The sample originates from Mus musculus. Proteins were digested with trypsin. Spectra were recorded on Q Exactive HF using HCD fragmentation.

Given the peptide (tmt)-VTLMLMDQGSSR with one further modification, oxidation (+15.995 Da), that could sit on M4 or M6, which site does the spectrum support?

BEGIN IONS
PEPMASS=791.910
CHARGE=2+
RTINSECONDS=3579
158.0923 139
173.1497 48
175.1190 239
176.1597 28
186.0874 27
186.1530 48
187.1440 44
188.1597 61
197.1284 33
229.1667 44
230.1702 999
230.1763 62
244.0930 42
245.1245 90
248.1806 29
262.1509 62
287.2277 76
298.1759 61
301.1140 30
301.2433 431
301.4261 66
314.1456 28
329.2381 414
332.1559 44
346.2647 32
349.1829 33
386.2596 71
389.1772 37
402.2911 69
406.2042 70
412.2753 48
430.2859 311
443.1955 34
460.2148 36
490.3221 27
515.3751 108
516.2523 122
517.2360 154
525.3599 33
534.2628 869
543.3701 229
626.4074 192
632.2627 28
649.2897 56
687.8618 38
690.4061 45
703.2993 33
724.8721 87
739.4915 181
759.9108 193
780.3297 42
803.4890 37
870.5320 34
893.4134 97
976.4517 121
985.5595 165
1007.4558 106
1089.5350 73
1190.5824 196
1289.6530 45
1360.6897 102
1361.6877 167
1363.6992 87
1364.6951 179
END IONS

(tmt)-VTLM(ox)LMDQGSSR, with M4 as the site. The ion evidence from b(4) at 690.4061, y(7) at 780.3297 and y(8) at 893.4134 matches a modified M4 and not a modification on M6.

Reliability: almost certain
Explained peaks: 175.1190 y(1), 262.1509 y(2), 349.1829 y(3), 406.2042 y(4), 534.2628 y(5), 649.2897 y(6), 780.3297 y(7), 893.4134 y(8), 329.2381 b(1), 430.2859 b(2), 543.3701 b(3), 690.4061 b(4), 803.4890 b(5), 158.0923 y(1)-NH3, 245.1245 y(2)-NH3, 332.1559 y(3)-NH3, 389.1772 y(4)-NH3, 516.2523 y(5)-H2O, 517.2360 y(5)-NH3, 632.2627 y(6)-NH3, 976.4517 y(9)-CH4SO, 1089.5350 y(10)-CH4SO, 1190.5824 y(11)-CH4SO, 412.2753 b(2)-H2O, 525.3599 b(3)-H2O, 626.4074 b(4)-CH4SO, 739.4915 b(5)-CH4SO, 870.5320 b(6)-CH4SO, 985.5595 b(7)-CH4SO, 301.2433 a(1), 402.2911 a(2), 515.3751 a(3), 759.9108 precursor-CH4SO++, 186.0874 int(QG), 244.0930 int(DQ), 301.1140 int(DQG), 230.1702 intact tag